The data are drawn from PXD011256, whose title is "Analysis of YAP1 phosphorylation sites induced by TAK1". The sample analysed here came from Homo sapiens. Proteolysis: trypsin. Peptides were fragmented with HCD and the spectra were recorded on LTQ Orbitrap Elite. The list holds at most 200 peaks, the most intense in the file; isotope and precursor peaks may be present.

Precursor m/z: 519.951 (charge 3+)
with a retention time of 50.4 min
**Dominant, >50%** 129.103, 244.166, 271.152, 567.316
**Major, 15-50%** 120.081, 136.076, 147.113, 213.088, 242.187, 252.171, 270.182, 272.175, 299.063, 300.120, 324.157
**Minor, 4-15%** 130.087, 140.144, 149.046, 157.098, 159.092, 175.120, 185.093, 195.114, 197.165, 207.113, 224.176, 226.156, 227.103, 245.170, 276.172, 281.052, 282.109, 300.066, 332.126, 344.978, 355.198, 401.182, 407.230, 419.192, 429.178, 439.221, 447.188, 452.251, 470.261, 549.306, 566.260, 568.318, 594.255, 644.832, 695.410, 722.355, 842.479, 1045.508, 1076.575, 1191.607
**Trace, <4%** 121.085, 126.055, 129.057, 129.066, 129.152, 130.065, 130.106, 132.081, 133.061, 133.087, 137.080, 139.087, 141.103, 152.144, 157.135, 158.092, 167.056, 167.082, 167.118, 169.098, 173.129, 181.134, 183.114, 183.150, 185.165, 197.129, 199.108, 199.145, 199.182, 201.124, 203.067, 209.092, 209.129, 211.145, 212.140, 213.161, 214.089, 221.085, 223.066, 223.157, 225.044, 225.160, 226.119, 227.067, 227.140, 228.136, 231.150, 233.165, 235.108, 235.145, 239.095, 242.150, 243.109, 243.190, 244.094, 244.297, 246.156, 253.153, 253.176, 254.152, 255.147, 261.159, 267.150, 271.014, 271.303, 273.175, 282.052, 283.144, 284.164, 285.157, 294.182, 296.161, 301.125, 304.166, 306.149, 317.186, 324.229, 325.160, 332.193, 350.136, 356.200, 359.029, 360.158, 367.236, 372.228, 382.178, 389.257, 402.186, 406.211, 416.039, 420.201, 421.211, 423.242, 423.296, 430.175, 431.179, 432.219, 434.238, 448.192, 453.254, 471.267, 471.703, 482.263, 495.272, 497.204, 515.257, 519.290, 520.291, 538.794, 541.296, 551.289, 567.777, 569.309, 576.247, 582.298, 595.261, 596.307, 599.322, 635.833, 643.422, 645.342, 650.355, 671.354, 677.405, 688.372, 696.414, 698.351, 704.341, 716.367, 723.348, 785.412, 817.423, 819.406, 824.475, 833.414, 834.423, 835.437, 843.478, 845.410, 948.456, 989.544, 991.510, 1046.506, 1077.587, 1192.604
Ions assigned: {"120.081": "F immonium", "121.085": "F immonium M+1", "129.103": "a1", "130.087": "y1-NH3", "147.113": "y1", "157.098": "b1", "167.118": "internal PP-CO", "183.150": "internal LP-CO", "185.093": "internal PD-CO", "195.114": "internal PP", "199.108": "internal PE-CO", "203.067": "internal DS", "207.113": "internal SF-CO", "209.092": "internal PE-H2O", "211.145": "internal LP", "213.088": "internal PD", "214.089": "internal PD M+1", "226.156": "y2-H2O", "227.103": "internal PE", "227.140": "y2-NH3", "235.108": "internal SF", "242.187": "a2", "243.190": "a2 M+1", "244.166": "y2", "245.170": "y2 M+1", "252.171": "b2-H2O", "253.153": "b2-NH3", "253.176": "b2-H2O M+1", "270.182": "b2", "276.172": "internal FK", "282.109": "internal PDS-H2O", "284.164": "y5^2", "300.120": "internal PDS", "301.125": "internal PDS M+1", "324.157": "internal PPE", "325.160": "internal PPE M+1", "332.126": "internal DSF-H2O", "350.136": "internal DSF", "355.198": "y3-H2O", "356.200": "y3-H2O M+1", "367.236": "b3", "382.178": "internal SFF", "421.211": "internal PPEP", "423.242": "internal FFK", "432.219": "b7^2", "447.188": "internal PDSF", "448.192": "internal PDSF M+1", "452.251": "y4-H2O", "453.254": "y4-H2O M+1", "470.261": "y4", "471.267": "y4 M+1", "482.263": "b4", "495.272": "y8^2", "497.204": "internal DSFF", "520.291": "internal FFKP", "538.794": "y9^2", "549.306": "y5-H2O", "551.289": "b5-H2O", "567.316": "y5", "568.318": "y5 M+1", "594.255": "internal PDSFF", "595.261": "internal PDSFF M+1", "596.307": "y10^2", "635.833": "y11-H2O^2", "644.832": "y11^2", "677.405": "y6-H2O", "688.372": "a6", "695.410": "y6", "696.414": "y6 M+1", "698.351": "b6-H2O", "716.367": "b6", "722.355": "internal PDSFFK", "824.475": "y7-H2O", "842.479": "y7", "843.478": "y7 M+1", "989.544": "y8", "1076.575": "y9", "1077.587": "y9 M+1", "1191.607": "y10", "1192.604": "y10 M+1"}
Proposed peptides:
* (fo)-KLPDSFFKPPEPK: tentative
* K(fo)LPDSFFKPPEPK: doubtful
From protein: Transcriptional coactivator YAP1 (YAP1, P46937)
Protein positions: 90-102
Species: Homo sapiens